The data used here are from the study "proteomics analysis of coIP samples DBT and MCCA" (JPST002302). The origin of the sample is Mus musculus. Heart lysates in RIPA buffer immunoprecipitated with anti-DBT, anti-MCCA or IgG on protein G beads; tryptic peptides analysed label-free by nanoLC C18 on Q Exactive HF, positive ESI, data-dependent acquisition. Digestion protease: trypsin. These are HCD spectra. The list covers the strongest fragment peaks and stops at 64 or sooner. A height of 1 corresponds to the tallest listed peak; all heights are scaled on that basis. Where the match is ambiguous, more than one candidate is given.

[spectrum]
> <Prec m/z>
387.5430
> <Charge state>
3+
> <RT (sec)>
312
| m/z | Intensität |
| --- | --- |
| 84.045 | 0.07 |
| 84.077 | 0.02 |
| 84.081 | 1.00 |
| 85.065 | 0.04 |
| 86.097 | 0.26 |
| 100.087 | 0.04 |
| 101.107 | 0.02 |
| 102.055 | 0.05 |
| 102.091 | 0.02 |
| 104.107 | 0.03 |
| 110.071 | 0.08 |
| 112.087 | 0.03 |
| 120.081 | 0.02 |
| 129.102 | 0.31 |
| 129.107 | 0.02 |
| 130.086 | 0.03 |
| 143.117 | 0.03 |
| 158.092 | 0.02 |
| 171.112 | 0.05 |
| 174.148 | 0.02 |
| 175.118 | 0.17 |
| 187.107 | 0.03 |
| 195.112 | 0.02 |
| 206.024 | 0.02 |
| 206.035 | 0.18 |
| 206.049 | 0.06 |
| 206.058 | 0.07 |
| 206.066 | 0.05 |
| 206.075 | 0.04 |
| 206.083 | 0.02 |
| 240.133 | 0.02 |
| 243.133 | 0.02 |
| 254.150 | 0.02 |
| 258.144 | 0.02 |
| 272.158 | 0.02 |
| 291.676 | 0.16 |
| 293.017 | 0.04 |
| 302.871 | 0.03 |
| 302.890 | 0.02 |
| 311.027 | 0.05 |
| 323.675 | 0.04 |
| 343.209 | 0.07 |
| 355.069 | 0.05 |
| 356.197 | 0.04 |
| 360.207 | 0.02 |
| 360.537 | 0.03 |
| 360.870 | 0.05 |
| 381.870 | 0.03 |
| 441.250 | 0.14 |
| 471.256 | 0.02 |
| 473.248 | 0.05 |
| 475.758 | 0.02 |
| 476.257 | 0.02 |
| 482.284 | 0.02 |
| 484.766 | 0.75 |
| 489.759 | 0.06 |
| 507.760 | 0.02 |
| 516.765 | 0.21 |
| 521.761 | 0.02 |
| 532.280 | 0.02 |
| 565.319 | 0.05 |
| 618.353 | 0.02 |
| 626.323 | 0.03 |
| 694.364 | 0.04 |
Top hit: KSGLEM[Oxidation]RPAR
Est. probability: 0.95
PTMs: oxidation on M6
Mass error: -5.2 ppm
Bond coverage: 5 of 9
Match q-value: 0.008
Protein: Sorbin and SH3 domain-containing protein 1 (Sorbs1, Q62417)
Location: 1046-1055
Organism: Mus musculus
Matched peaks:
m/z 84.05: imm(E-H2O)
m/z 84.08: imm(K-NH3)
m/z 86.10: imm(L/I)
m/z 101.11: a1
m/z 102.06: imm(E)
m/z 112.09: imm(R-NH3)
m/z 158.09: y1-NH3
m/z 175.12: y1
m/z 258.14: b5^2
m/z 291.68: y5-CH4SO^2
m/z 323.68: y5^2
m/z 343.21: y3
m/z 381.87: parent-NH3^3
m/z 441.25: y8-CH4SO^2
m/z 473.25: y8^2
m/z 482.28: y4-NH3
m/z 484.77: y9-CH4SO^2
m/z 507.76: y9-H2O^2
m/z 516.77: y9^2